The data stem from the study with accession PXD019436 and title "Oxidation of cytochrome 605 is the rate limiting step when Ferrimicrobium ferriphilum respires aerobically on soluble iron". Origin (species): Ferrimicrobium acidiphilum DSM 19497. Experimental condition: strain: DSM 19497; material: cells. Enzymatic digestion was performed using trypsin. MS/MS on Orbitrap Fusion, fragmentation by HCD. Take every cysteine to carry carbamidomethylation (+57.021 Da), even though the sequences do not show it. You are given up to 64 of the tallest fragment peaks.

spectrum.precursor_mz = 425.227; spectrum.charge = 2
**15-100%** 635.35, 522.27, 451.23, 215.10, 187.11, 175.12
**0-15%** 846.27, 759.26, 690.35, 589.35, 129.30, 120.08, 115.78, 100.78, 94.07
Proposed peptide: DVLAFER, confident
Modified residues: none | Molecular formula: C38H60N10O12 | Calculated monoisotopic mass: 848.4392 Da | Explained intensity: 85% | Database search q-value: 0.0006 | Protein match: Recombination protein RecR (recR, A0A0D8FTF8) | Protein's organism: Ferrimicrobium acidiphilum
Annotation: 120.08 [F immonium], 175.12 [y1+], 187.11 [a2+], 215.10 [b2+], 451.23 [y3+], 522.27 [y4+], 635.35 [y5+]